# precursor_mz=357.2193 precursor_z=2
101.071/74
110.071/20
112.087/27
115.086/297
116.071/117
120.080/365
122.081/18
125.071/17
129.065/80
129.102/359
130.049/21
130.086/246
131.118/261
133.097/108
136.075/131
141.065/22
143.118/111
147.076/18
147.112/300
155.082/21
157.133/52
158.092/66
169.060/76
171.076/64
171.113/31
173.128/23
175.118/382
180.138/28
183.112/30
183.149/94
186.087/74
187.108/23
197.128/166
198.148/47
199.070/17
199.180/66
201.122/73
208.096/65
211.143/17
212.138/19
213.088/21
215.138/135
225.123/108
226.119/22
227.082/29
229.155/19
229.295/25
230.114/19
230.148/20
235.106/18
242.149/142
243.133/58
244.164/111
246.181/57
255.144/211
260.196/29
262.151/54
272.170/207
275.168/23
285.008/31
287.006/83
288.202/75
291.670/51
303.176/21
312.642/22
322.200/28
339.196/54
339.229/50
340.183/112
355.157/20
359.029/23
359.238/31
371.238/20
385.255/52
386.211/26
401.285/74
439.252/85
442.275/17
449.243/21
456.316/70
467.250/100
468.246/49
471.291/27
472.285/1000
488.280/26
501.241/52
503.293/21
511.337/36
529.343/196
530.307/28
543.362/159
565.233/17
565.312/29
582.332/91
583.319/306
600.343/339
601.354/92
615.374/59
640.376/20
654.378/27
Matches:
- VAAPSIR, moderate
Measured neutral mass: 712.424 Da
Interpreted peaks:
- 112.087: R-NH3 immonium
- 143.118: a2+
- 158.092: y1-NH3+
- 171.113: b2+
- 175.118: y1+
- 242.149: b3+
- 288.202: y2+
- 472.285: y4+

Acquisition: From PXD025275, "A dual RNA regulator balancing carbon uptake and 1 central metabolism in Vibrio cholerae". Organism of origin: Vibrio cholerae O1 biovar El Tor str. N16961. Experimental condition: material: cell lysate immunoprecipitate; genotype: wild type with empty vector control; treatment: anti-FLAG pull-down; medium: LB; time: mid-log phase. Cleaved with trypsin. Fragmentation was carried out by HCD, with Q Exactive Plus as the instrument.